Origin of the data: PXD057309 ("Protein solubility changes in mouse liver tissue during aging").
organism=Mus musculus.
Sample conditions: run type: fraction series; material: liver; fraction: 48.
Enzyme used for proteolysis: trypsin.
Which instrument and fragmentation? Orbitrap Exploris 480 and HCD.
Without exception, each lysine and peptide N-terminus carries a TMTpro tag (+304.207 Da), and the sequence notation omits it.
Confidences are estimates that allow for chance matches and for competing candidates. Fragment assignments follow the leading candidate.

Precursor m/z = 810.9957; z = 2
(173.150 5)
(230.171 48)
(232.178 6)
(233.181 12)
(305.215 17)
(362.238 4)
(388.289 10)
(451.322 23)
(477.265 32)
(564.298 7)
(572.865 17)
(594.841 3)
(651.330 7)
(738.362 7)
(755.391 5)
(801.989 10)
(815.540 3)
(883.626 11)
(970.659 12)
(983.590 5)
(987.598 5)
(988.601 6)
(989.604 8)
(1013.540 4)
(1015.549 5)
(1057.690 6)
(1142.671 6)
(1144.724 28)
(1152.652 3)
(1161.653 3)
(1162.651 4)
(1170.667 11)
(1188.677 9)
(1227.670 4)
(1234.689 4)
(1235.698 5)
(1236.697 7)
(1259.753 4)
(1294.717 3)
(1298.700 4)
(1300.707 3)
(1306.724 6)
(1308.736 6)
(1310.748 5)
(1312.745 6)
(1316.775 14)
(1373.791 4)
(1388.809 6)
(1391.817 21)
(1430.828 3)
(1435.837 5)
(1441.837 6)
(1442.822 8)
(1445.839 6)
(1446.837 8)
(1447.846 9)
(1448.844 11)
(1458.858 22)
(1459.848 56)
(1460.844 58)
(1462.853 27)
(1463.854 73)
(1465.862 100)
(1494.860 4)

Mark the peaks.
[(451.322, "y1"), (883.626, "y2"), (970.659, "y3"), (1057.690, "y4"), (1144.724, "y5"), (572.865, "y5++"), (1259.753, "y6"), (362.238, "b1"), (477.265, "b2"), (564.298, "b3"), (651.330, "b4"), (738.362, "b5"), (1170.667, "b6"), (1152.652, "b6-H2O"), (1142.671, "a6"), (801.989, "precursor-H2O++"), (305.215, "tag ion")]

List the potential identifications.
1. GDSSSKK (confidence 99%)

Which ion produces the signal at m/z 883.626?
The m/z 883.626 peak is y2, meaning the last 2 residues (KK), charge 1+.

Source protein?
Protein disulfide-isomerase A6 (Pdia6, Q922R8), residues 154 to 160.

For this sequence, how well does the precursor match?
+6.4 ppm, based on a calculated m/z of 810.9905.

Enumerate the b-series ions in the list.
b1, b2, b3, b4, b5 and b6.